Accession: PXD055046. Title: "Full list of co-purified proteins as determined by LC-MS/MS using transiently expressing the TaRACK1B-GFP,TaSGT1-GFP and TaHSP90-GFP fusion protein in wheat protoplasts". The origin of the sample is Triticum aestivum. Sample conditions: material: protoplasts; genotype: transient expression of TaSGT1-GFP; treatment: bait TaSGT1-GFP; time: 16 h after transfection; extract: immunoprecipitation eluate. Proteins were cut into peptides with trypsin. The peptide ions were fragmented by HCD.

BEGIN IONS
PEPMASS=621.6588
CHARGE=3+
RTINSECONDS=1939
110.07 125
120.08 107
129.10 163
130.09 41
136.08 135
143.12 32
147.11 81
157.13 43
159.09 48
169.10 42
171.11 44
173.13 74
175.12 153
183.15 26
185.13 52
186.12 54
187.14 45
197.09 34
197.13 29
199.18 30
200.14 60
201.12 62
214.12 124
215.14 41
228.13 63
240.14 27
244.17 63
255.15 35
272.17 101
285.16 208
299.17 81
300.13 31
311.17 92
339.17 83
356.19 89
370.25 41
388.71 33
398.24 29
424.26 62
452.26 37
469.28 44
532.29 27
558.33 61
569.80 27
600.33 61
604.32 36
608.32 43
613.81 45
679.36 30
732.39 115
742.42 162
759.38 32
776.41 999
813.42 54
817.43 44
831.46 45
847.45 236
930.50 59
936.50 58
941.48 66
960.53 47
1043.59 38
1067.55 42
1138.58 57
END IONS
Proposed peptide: VNVNGGAIAMGHPLGATGAR [0.90]
Precursor error: -1.9 ppm; Intensity explained: 17%; Bonds covered: 7 of 19; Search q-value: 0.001; Neutral mass: 1861.955 Da; Stretches of unproven order: V1-N2, V3-I8, G11-H12, P13-L14, G15-A19
Peak identities:
742.42 → y8
175.12 → y1
110.07 → immonium H
214.12 → b2
936.50 → y10
1138.58 → y12
186.12 → a2
1067.55 → y11
197.09 → b2-NH3
569.80 → y12 2+
532.29 → y6